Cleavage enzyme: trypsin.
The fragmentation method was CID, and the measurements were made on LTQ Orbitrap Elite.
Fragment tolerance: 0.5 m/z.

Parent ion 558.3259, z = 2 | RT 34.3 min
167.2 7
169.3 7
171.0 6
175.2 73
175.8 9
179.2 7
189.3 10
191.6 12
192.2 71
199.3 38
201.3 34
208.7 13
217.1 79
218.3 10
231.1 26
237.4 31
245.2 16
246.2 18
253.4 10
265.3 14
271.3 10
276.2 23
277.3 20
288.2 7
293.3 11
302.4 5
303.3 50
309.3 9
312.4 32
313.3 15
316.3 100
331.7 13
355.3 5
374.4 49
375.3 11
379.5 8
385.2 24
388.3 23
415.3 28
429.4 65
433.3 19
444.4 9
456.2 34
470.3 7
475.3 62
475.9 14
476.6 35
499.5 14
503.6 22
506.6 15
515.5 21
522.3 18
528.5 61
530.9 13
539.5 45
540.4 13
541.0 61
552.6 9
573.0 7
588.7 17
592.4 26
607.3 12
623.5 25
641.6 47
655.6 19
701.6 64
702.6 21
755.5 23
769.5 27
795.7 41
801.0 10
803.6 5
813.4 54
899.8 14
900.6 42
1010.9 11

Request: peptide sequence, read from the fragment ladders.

The precursor has m/z 558.3259 and charge 2+, which gives a neutral mass of 1114.637 Da.

y ladder from the C-terminus, baseline water + proton = 19.018:
y1 175.2: +156.2 = R
y2 246.2: +71.0 = A
y3 303.3: +57.1 = G
y4 374.4: +71.1 = A
y5 475.3: +100.9 = T
y7 701.6: +226.3 = a gap, perhaps E + P, or L/I + L/I
y9 899.8: +198.2 = a gap, perhaps P + T, or V + V
Delta mass, final y ion to intact peptide (MH+): 215.8 = a gap, perhaps C + L/I, or D + T, or E + S

b ladder as read from the N-terminus, with a proton (1.007) as the base:
b2 217.1: +216.1 = a gap, perhaps C + L/I, or D + T, or E + S
b3 316.3: +99.2 = V
b4 415.3: +99.0 = V
b5 528.5: +113.2 = L/I
b6 641.6: +113.1 = L/I
b8 813.4: +171.8 = a gap, perhaps A + T, or D + G
Gap between the last b ion and the whole peptide (MH+, less water): 284.2 = a gap, perhaps F + H, or H + M(+15.99), or K/Q + R

These singly charged ions give only part of the sequence: (216.1 Da)VVLLTAGAR. Leu and Ile weigh the same, so both are written L.

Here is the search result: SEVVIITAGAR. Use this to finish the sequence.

- SE: calculated 216.075, observed 216.1
The whole peptide comes to 1114.635 Da, against 1114.637 measured.

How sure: high, 99%
Ion assignments:
y1	175.2
a2	189.3
b2	217.1
y2	246.2
a3	288.2
y3	303.3
b3	316.3
y4	374.4
y4 iso1	375.3
b4	415.3
y5	475.3
b5	528.5
b6-18	623.5
b6	641.6
y7	701.6
y7 iso1	702.6
b8	813.4
y9	899.8